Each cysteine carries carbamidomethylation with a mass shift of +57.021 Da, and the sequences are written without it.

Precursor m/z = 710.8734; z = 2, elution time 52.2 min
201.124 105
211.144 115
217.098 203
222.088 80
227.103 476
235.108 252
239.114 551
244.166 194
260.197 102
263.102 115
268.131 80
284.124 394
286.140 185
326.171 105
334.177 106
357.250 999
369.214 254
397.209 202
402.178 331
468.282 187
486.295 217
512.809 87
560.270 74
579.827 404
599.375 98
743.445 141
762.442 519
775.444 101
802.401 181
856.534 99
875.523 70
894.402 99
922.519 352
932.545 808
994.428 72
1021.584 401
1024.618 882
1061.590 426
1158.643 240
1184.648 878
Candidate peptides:
1) FDPEGIYLEPLK, probability 99%
Mods: none
Molecular formula: C68H101N13O20
Calculated monoisotopic mass: 1419.7286 Da
Intensity explained: 47%
Bond coverage: 9 of 11
Neutral mass: 1419.732 Da
Residues whose order the peaks leave open: F1-D2, L11-K12
Annotated peaks:
357.250 y3
932.545 y8
762.442 y6
1061.590 y9
579.827 y10++
284.124 internal PEG
235.108 a2
1158.643 y10
486.295 y4
397.209 internal PEGI
468.282 y4-H2O
263.102 b2
334.177 internal GIY
260.197 y2
599.375 y5
560.270 internal PEGIY
875.523 y7

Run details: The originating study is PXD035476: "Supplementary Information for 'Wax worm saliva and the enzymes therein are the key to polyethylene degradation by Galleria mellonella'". Source species: Galleria mellonella. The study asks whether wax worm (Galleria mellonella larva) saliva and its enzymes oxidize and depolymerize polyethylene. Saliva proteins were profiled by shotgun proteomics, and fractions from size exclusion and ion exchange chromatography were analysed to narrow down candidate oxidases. Recorded for this sample: material: saliva; time: larva; medium: beeswax. Digestion was done with trypsin. Data acquired on Q Exactive HF.